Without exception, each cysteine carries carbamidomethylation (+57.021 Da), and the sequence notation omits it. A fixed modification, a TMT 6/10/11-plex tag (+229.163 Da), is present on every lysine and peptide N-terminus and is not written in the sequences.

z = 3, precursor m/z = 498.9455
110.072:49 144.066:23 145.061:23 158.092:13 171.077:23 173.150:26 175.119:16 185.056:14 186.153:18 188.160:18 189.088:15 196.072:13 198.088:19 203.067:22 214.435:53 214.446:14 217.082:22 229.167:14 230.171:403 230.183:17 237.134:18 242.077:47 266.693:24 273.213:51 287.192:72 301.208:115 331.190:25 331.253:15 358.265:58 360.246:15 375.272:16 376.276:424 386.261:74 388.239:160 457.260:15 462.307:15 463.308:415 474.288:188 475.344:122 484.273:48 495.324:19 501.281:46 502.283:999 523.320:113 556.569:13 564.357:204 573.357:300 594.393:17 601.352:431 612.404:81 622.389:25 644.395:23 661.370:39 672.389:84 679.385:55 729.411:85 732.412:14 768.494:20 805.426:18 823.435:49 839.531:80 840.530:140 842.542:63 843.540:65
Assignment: ASNVAGSDTSK 99%
Mods: only the fixed ones; Monoisotopic mass: 1493.8091 Da; Precursor error: +3.7 ppm; Share of listed intensity explained: 75%; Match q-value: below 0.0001; Protein match: Titin (Ttn, A2ASS6)
Marked peaks:
- 145.061: int GS
- 171.077: int TS-H2O
- 185.056: int SD-H2O
- 189.088: int TS
- 203.067: int SD
- 217.082: int DT
- 230.171: whole tag
- 273.213: a1
- 301.208: b1
- 331.190: y4-H2O^2
- 358.265: y1-H2O
- 360.246: a2
- 376.276: y1
- 388.239: b2
- 463.308: y2
- 474.288: a3
- 484.273: b3-H2O
- 502.283: b3
- 564.357: y3
- 573.357: a4
- 601.352: b4
- 644.395: a5
- 661.370: y4-H2O
- 672.389: b5
- 679.385: y4
- 729.411: b6
- 805.426: y6-H2O
- 823.435: y6

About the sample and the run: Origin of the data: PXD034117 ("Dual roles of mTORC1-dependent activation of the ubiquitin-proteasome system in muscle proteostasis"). The sample was sourced from Mus musculus. Recorded for this sample: material: skeletal muscle. The protein sample was treated with trypsin for digestion. The mass spectrometer was Q Exactive HF.